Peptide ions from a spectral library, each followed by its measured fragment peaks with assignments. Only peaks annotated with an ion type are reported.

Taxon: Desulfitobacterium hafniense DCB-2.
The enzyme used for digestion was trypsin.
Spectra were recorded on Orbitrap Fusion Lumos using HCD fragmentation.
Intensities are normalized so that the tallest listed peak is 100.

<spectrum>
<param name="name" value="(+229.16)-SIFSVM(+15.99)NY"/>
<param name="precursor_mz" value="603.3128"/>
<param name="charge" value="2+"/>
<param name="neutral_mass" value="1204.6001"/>
<m_z>120.082 136.077 159.114 182.083 187.109 230.172 247.113 262.088 278.116 279.100 289.210 296.127 317.205 334.145 379.164 402.295 412.279 426.137 430.290 443.163 549.365 577.360 636.398 646.382 664.393 735.467 745.452 763.462 846.500 910.498 960.544</m_z>
<I>8 25 2 8 1 16 1 7 2 10 6 5 26 1 1 16 3 4 43 2 12 54 18 51 100 21 19 34 7 6 1</I>
<ann>"imm F" "imm Y" "SV-CO internal" "y1" "SV internal" "intact tag" "VM(+15.99) internal" "M(+15.99)N internal" "y2-H2O" "y2-NH3" "a1" "y2" "b1" "SVM(+15.99) internal" "y3-CH4SO" "a2" "b2-H2O" "y3-NH3" "b2" "y3" "a3" "b3" "a4" "b4-H2O" "b4" "a5" "b5-H2O" "b5" "b6-CH4SO" "b6" "b7-CH4SO"</ann>
</spectrum>
Probability correct: 99%

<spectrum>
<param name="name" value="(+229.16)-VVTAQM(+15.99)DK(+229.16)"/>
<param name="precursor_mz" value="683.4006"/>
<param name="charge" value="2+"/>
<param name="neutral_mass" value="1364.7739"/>
<m_z>230.172 301.153 301.246 329.242 376.279 400.316 428.311 474.282 491.307 501.364 511.349 529.360 572.402 574.345 582.388 600.397 651.401 700.462 702.404 728.457 766.403 773.442 811.495 837.441 874.491 926.522 938.489 973.560 990.521 1037.560</m_z>
<I>100 1 44 53 45 8 31 1 13 4 4 24 3 16 5 16 93 9 10 17 1 16 4 2 24 15 2 29 1 3</I>
<ann>"intact tag" "TAQ internal" "a1" "b1" "y1" "a2" "b2" "y2-NH3" "y2" "a3" "b3-H2O" "b3" "a4" "y3-CH4SO" "b4-H2O" "b4" "p-CH4SO(2+)" "a5" "y4-CH4SO" "b5" "y4" "y5-CH4SO" "b6-CH4SO" "y5" "y6-CH4SO" "b7-CH4SO" "y6" "y7-CH4SO" "b7" "y7"</ann>
</spectrum>
Probability correct: 99%

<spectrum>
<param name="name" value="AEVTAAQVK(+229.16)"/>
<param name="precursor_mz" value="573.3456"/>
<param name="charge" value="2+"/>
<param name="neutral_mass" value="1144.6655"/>
<m_z>101.072 102.056 115.088 143.083 173.094 173.130 183.078 183.114 200.105 200.141 201.089 201.125 211.109 226.121 228.137 229.120 230.172 244.131 271.143 272.163 282.147 300.158 312.158 330.168 343.201 359.253 372.191 376.279 383.196 401.206 454.234 472.243 475.348 525.271 585.397 586.381 603.408 657.419 674.445 728.456 745.483 828.517 829.506 846.531 945.598</m_z>
<I>5 7 5 8 64 6 4 25 11 4 90 17 7 7 3 4 43 13 5 6 4 16 12 2 5 2 4 100 15 8 8 3 79 3 7 22 53 6 77 4 44 2 2 33 4</I>
<ann>"imm Q" "imm E" "AA-CO internal" "AA internal" "a2" "VT-CO internal" "b2-H2O" "VT-H2O internal" "AQ internal" "QV-CO internal" "b2" "VT internal" "EV-H2O internal" "TAA-H2O internal" "QV internal" "EV internal" "intact tag" "TAA internal" "AAQ internal" "a3" "b3-H2O" "b3" "EVT-H2O internal" "EVT internal" "VTAA internal" "y1-NH3" "TAAQ internal" "y1" "b4-H2O" "b4" "b5-H2O" "b5" "y2" "b6-H2O" "y3-H2O" "y3-NH3" "y3" "y4-NH3" "y4" "y5-NH3" "y5" "y6-H2O" "y6-NH3" "y6" "y7"</ann>
</spectrum>
Probability correct: 99%